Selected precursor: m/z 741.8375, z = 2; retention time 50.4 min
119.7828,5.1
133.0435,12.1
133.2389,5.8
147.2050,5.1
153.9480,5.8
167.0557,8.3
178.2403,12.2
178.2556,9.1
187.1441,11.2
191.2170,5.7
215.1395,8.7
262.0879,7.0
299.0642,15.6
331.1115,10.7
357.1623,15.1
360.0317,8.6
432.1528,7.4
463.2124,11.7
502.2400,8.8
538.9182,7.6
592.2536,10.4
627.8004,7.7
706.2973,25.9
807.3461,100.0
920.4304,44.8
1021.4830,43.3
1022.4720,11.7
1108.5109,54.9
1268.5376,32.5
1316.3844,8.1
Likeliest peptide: LTC(cam)STITNEQC(cam)R (prob. 0.99)
PTMs: carbamidomethylation on C3 and carbamidomethylation on C11; Molecular formula: C57H99N19O23S2; Calculated monoisotopic mass: 1481.6603 Da; Mass error: +0.1 ppm; Residues the ladder does not order: L1-T2, Q10-R12
Assigned peaks:
119.7828,5.1 n/a
133.0435,12.1 immonium C(cam)
133.2389,5.8 n/a
147.2050,5.1 n/a
153.9480,5.8 n/a
167.0557,8.3 n/a
178.2403,12.2 n/a
178.2556,9.1 n/a
187.1441,11.2 a2
191.2170,5.7 n/a
215.1395,8.7 b2
262.0879,7.0 int(TC(cam))
299.0642,15.6 n/a
331.1115,10.7 n/a
357.1623,15.1 b3-H2O
360.0317,8.6 n/a
432.1528,7.4 n/a
463.2124,11.7 y3
502.2400,8.8 y8-H2O²⁺
538.9182,7.6 n/a
592.2536,10.4 y4
627.8004,7.7 n/a
706.2973,25.9 y5
807.3461,100.0 y6
920.4304,44.8 y7
1021.4830,43.3 y8
1022.4720,11.7 n/a
1108.5109,54.9 y9
1268.5376,32.5 y10
1316.3844,8.1 n/a

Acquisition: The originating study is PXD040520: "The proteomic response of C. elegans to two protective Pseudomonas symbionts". In terms of species, the sample is from Caenorhabditis elegans. Experimental condition: material: whole body; genotype: wild type; treatment: Pseudomonas lurida MYb11; time: 12 h post L4 (young adult); medium: peptone-free medium plates. Digestion was done with trypsin. Run on Orbitrap Fusion Lumos, fragmented with HCD.